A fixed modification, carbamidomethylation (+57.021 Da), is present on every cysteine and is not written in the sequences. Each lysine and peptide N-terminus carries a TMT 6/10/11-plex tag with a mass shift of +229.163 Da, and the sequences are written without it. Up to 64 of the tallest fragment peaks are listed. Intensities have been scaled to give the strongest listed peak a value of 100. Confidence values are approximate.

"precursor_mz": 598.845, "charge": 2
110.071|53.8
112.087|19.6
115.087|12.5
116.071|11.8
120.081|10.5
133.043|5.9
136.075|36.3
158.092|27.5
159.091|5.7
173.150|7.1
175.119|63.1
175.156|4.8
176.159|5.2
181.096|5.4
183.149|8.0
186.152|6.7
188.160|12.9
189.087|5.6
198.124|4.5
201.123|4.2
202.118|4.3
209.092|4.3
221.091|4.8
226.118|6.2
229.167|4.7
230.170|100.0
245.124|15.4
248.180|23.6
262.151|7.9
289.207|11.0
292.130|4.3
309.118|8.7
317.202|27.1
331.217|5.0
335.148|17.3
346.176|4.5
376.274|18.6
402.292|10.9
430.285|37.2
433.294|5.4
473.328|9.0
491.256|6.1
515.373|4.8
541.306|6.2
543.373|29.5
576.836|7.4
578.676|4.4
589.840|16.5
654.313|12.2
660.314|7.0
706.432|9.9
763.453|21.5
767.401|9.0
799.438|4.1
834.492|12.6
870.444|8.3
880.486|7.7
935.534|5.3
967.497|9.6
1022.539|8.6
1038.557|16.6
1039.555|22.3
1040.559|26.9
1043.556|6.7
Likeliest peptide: SLIYGATSR, probability 99%
Modified residues: only the fixed ones
Formula: C50[13C]4H90N13[15N]O16
Monoisotopic mass: 1195.6764 Da
Neutral mass: 1195.675 Da
Residues the ladder does not order: none
Fragment annotation: 175.119 [y1], 262.151 [y2], 491.256 [y5], 654.313 [y6], 767.401 [y7], 880.486 [y8], 317.202 [b1], 430.285 [b2], 543.373 [b3], 706.432 [b4], 763.453 [b5], 834.492 [b6], 935.534 [b7], 158.092 [y1-NH3], 245.124 [y2-NH3], 289.207 [a1], 402.292 [a2], 515.373 [a3], 589.840 [precursor-H2O++], 189.087 [int(TS)], 221.091 [int(YG)], 292.130 [int(YGA)], 112.087 [imm. R-NH3], 136.075 [imm. Y], 230.170 [intact tag]

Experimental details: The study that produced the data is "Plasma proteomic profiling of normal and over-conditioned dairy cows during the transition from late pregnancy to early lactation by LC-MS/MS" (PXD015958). Source organism: Bos taurus. Plasma proteins reduced (DTT), alkylated (IAA), acetone-precipitated, trypsin-digested, TMT 10plex labelled with a pooled internal standard (126); nano-LC C18 120 min gradient, Q Exactive Plus, positive mode, DDA Top8, HCD. Sample details: strain: Holstein; material: blood plasma. The proteins underwent trypsin digestion. Which instrument? Q Exactive Plus.